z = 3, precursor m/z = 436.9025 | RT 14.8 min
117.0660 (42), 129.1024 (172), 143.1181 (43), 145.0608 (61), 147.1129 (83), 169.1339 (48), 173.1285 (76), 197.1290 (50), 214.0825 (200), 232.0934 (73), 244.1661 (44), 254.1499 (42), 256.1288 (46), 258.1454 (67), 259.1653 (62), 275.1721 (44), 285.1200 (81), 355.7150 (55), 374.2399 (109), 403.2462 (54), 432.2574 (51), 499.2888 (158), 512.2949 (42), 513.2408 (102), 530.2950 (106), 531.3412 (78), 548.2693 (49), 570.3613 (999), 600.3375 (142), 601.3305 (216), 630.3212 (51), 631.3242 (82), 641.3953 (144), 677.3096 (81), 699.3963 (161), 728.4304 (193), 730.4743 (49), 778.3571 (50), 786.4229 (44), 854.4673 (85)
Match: RVFKTEDTQGK
Chance of being right: 90%
PTMs: none
Chemical formula: C56H93N17O19
Theoretical neutral mass: 1307.6834 Da
Backbone bonds with an ion: 5 of 10
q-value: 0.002
Protein: Kinase D-interacting substrate of 220 kDa (KIDINS220, Q9ULH0)
Protein's organism: Homo sapiens
Measured neutral mass: 1307.686 Da
Identified fragments:
m/z 147.11: y1 +K
m/z 548.27: y5
m/z 677.31: y6 +E
m/z 778.36: y7 +T
m/z 403.25: b3 +RVF
m/z 531.34: b4 +K
m/z 129.10: y1-H2O

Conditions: Sample: Homo sapiens. Recorded for this sample: material: primary tumor tissue (colon); clinical group: colorectal adenocarcinoma; extract: HLA class I peptides (W6/32 immunoprecipitation). Data were acquired on peptides that had not been treated with a protease. Analysis was carried out on Orbitrap Ascend.